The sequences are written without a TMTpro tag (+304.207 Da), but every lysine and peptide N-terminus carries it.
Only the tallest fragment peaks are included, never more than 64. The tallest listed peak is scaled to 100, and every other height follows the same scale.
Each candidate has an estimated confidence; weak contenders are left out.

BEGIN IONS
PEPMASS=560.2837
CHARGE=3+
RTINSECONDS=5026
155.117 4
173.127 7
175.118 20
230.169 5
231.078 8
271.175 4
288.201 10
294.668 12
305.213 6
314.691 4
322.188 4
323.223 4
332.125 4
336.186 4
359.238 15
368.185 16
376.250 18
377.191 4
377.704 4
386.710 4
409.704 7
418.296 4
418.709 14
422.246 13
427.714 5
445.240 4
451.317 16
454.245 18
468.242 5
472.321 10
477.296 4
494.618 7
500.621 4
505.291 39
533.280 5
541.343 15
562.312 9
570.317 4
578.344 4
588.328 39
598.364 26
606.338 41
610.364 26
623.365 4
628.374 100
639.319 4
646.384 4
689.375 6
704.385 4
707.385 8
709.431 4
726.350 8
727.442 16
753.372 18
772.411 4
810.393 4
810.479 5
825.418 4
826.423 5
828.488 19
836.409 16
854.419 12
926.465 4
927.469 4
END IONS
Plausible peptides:
- AETM[Oxidation]TVSS[Phospho]LAIR (95%)
Error: -2.4 ppm
Explained intensity: 61%
Measured neutral mass: 1677.829 Da
Residues whose order the peaks leave open: none
Peak labels:
- 175.12: y1
- 288.20: y2
- 359.24: y3
- 472.32: y4
- 639.32: y5
- 726.35: y6
- 825.42: y7
- 926.47: y8
- 376.25: b1
- 505.29: b2
- 606.34: b3
- 753.37: b4
- 854.42: b5
- 271.18: y2-NH3
- 541.34: y5-H3PO4
- 628.37: y6-H3PO4
- 314.69: y6-H3PO4²⁺
- 727.44: y7-H3PO4
- 828.49: y8-H3PO4
- 588.33: b3-H2O
- 689.38: b4-CH4SO
- 836.41: b5-H2O
- 477.30: a2
- 578.34: a3
- 826.42: a5
- 305.21: whole tag
- 927.47: y8 isotope

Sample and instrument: TMT-labelled peptides enriched for phosphopeptides (pS/pT/pY), fractionated, analysed by LC-MS with a 180 min gradient. The digest was prepared with trypsin. MS/MS fragmentation: HCD.